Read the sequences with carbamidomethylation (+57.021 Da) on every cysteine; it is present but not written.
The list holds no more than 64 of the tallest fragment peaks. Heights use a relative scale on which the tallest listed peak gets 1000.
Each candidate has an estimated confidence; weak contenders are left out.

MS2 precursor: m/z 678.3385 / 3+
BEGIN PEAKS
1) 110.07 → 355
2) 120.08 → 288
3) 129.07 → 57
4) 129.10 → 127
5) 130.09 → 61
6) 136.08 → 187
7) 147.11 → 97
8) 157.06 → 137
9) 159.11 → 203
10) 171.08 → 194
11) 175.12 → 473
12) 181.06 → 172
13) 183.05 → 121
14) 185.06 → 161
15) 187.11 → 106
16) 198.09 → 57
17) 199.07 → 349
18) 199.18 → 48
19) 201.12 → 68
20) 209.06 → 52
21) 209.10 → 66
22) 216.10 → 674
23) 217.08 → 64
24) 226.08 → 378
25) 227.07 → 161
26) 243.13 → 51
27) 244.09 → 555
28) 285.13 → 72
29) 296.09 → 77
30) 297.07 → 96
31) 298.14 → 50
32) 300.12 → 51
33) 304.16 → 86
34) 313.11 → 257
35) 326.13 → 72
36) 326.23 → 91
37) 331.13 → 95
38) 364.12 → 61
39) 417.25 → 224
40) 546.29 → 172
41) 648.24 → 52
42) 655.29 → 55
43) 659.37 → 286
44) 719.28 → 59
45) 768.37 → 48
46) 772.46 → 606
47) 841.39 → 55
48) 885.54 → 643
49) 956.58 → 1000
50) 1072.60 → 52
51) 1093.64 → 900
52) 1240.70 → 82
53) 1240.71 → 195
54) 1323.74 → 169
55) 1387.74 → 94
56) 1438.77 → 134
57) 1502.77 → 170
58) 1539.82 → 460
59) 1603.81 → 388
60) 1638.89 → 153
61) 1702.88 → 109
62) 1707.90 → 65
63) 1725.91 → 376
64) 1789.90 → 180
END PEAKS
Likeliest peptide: NESVTDM[+15.9949]FHAILLEIER
Confidence: very high, 99%
Mods: oxidation on M7
Molecular formula: C88H141N23O30S
Mass error: +0.1 ppm
Explained intensity: 82%
Backbone bonds with an ion: 15 of 16
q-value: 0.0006
Organism: Spodoptera frugiperda
Neutral mass: 2031.994 Da
Interpreted peaks: 175.12 is y(1); 304.16 is y(2); 417.25 is y(3); 546.29 is y(4); 659.37 is y(5); 772.46 is y(6); 885.54 is y(7); 956.58 is y(8); 1093.64 is y(9); 1240.71 is y(10); 1387.74 is y(11); 1502.77 is y(12); 1603.81 is y(13); 1702.88 is y(14); 1789.90 is y(15); 244.09 is b(2); 331.13 is b(3); 1323.74 is y(11)-CH4SO; 1438.77 is y(12)-CH4SO; 1539.82 is y(13)-CH4SO; 1638.89 is y(14)-CH4SO; 1725.91 is y(15)-CH4SO; 226.08 is b(2)-H2O; 227.07 is b(2)-NH3; 313.11 is b(3)-H2O; 216.10 is a(2); 159.11 is internal SV-CO; 187.11 is internal SV; 199.07 is internal ES-H2O; 201.12 is internal VT; 209.10 is internal HA; 217.08 is internal ES; 243.13 is internal LE; 285.13 is internal FH; 364.12 is internal TDM[+15.9949]; 110.07 is imm. H; 120.08 is imm. F

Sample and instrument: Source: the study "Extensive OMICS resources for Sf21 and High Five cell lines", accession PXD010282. The study's record names Spodoptera frugiperda and Trichoplusia ni. Conditions of this sample: strain: Sf21; material: cells; extract: tryptic peptides, high pH reversed-phase prefractionated; method: MaxQuant Andromeda peak list, HCD FTMS. Digestion of the proteins employed trypsin. The peak lists were processed by MaxQuant, which moves fragments of known charge to their 1+ m/z.